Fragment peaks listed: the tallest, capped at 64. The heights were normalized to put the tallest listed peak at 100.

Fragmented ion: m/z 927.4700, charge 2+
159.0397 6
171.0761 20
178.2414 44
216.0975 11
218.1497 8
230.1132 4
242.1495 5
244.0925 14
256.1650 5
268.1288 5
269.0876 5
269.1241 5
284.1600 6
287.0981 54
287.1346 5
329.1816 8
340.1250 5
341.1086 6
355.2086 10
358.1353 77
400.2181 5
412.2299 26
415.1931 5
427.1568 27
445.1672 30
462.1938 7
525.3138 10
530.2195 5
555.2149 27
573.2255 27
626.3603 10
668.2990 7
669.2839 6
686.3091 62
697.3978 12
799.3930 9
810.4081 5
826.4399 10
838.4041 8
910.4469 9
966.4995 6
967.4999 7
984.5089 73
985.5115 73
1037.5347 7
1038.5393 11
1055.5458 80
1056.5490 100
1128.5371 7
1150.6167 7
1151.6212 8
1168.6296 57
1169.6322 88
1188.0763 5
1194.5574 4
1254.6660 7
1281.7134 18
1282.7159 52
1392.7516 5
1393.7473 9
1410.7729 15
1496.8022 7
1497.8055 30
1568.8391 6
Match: [+43.0058]-DQASQLLAGTEATLGHAK
Posterior probability: 80%
Competing matches: none
Ion assignments:
159.0397 b1
216.0975 internal SQ
218.1497 y2
230.1132 internal AGT
242.1495 internal QL
269.0876 b2-H2O
269.1241 internal QAS-H2O
287.0981 b2
287.1346 internal QAS
329.1816 internal SQL
340.1250 b3-H2O
341.1086 b3-NH3
355.2086 y3
358.1353 b3
400.2181 internal ASQL
412.2299 y4
415.1931 internal QASQ
427.1568 b4-H2O
445.1672 b4
525.3138 y5
555.2149 b5-H2O
573.2255 b5
626.3603 y6
668.2990 b6-H2O
669.2839 b6-NH3
686.3091 b6
697.3978 y7
799.3930 b7
826.4399 y8
966.4995 y10-H2O
967.4999 y10-H2O isotope
984.5089 y10
985.5115 y10 isotope
1037.5347 y11-H2O
1055.5458 y11
1056.5490 y11 isotope
1150.6167 y12-H2O
1151.6212 y12-H2O isotope
1168.6296 y12
1281.7134 y13
1392.7516 y14-NH3
1496.8022 y15

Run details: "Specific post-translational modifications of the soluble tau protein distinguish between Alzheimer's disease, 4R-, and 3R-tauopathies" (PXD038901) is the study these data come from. The sample was prepared from Homo sapiens. Experimental condition: material: post mortem brain cortex. Digested with trypsin. Precursors were fragmented using HCD; instrument: Orbitrap Fusion Lumos.